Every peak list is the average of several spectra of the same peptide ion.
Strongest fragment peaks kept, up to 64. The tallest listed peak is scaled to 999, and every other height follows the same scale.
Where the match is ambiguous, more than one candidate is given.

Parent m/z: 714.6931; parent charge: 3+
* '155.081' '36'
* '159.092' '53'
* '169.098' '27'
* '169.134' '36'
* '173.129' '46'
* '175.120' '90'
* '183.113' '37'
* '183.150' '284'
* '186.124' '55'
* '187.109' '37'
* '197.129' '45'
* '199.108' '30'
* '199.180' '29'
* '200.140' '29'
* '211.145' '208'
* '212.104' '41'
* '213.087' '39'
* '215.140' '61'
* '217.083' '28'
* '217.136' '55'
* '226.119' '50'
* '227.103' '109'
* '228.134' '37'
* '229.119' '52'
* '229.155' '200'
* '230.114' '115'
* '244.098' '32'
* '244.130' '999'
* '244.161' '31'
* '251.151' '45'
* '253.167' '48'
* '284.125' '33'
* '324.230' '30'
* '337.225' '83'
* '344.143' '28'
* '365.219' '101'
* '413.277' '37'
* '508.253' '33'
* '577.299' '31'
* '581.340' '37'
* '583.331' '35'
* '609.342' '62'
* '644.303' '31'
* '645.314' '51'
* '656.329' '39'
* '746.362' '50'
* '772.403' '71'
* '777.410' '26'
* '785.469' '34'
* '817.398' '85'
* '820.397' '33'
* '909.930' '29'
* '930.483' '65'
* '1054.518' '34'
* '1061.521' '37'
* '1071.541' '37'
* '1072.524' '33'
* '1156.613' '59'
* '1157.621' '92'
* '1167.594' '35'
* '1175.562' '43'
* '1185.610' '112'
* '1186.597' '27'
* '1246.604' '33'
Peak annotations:
175.12 → y1
183.15 → a2
211.15 → b2
324.23 → b3
508.25 → y4
645.31 → y5
746.36 → y6
817.40 → y7
909.93 → y16²⁺
930.48 → y8
1061.52 → y9
1071.54 → precursor²⁺
1175.56 → y10
1246.60 → y11
ID: PLISLDQEANMLATHFADR
Reliability: 99%
Modifications: none | Elemental formula: C93H148N26O30S | Monoisotopic mass: 2141.0575 Da | Explained intensity: 24%

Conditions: Origin (species): Escherichia coli. Fragmentation was carried out by HCD.